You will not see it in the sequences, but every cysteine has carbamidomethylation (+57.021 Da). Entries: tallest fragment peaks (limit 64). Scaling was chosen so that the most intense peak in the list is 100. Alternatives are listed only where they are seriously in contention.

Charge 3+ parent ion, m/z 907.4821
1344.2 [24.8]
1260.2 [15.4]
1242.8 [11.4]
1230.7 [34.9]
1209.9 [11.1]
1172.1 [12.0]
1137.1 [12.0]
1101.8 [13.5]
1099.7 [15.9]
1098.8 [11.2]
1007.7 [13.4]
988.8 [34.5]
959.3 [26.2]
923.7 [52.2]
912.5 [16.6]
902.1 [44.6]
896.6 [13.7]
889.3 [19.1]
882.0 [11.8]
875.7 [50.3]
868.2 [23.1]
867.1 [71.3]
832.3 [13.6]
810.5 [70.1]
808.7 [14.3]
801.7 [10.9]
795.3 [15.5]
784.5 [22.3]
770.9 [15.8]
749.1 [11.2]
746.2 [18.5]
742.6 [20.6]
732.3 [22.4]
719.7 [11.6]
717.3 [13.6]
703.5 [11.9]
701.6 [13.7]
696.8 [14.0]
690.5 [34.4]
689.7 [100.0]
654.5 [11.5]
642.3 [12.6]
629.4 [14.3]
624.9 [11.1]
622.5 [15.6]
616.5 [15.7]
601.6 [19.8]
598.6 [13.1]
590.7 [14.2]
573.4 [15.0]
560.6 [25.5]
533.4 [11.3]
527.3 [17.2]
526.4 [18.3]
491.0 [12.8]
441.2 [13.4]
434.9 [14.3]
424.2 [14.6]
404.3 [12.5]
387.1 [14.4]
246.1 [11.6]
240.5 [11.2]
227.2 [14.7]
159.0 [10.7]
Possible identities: {"AISQELGRQQHEIELIASENIVSR": "90%"}
Monoisotopic mass: 2719.4253 Da
Error: -0.3 ppm
Explained intensity: 35%
Backbone bonds with an ion: 7 of 23
Marked peaks:
y6	717.3
y8	875.7
y9	988.8
y10	1101.8
b12²⁺	689.7
b13²⁺	746.2
b14²⁺	810.5
b15²⁺	867.1
b16²⁺	923.7
b17²⁺	959.3
b14-H2O²⁺	801.7

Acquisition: The origin of the sample is Methylorubrum extorquens PA1. Sample conditions: strain: PA1; material: bacterial cells. Enzyme: trypsin. The peptide ions were fragmented by HCD; the mass spectrometer was Orbitrap Fusion. The fragment scans are low resolution (about ±0.5 m/z).